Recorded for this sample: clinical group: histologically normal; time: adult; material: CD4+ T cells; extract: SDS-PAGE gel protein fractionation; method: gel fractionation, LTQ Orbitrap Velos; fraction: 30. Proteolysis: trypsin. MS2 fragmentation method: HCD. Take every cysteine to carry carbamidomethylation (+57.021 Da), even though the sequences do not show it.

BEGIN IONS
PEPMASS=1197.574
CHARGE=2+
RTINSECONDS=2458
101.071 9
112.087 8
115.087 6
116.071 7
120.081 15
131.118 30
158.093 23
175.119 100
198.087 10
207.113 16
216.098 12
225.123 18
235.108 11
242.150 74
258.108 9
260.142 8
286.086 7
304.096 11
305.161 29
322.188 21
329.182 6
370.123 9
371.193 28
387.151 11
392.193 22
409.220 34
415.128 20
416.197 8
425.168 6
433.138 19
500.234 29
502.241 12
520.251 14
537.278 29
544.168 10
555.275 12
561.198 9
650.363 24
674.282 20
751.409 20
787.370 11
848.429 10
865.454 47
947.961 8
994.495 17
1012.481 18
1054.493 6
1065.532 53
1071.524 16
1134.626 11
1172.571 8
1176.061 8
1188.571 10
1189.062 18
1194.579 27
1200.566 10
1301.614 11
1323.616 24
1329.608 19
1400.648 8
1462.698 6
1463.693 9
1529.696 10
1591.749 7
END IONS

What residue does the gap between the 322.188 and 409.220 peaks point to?
Gap of 87.032 observed, consistent with residue mass 87.032 for serine (S).

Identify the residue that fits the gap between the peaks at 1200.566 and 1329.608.
Observed difference: 129.042. Matching residue: glutamate (E). Residue mass: 129.043.

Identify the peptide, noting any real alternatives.
1. (carb)-LQEEMLQREEAENTLQSFR (prob. 0.99)

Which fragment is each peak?
175.119 y1; 322.188 y2; 409.220 y3; 537.278 y4; 650.363 y5; 751.409 y6; 865.454 y7; 994.495 y8; 1065.532 y9; 1194.579 y10; 1323.616 y11; 674.282 b5; 787.370 b6; 1071.524 b8; 1200.566 b9; 1329.608 b10; 1400.648 b11; 1529.696 b12; 158.093 y1-NH3; 305.161 y2-NH3; 392.193 y3-NH3; 520.251 y4-NH3; 848.429 y7-NH3; 1462.698 y12-NH3; 1054.493 b8-NH3; 1172.571 a9; 1301.614 a10; 1188.571 p-H2O^2; 1189.062 p-NH3^2; 198.087 int NT-H2O; 207.113 int SF-CO; 216.098 int NT; 235.108 int SF; 242.150 int LQ; 258.108 int QE; 329.182 int NTL; 387.151 int QEE; 101.071 immonium Q; 112.087 immonium R-NH3; 120.081 immonium F; 1463.693 y12-NH3 isotope

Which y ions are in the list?
y1, y2, y3, y4, y5, y6, y7, y8, y9, y10 and y11.

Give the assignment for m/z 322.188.
At m/z 322.188 the ion is y2, which denotes the last 2 residues (FR), charge 1+.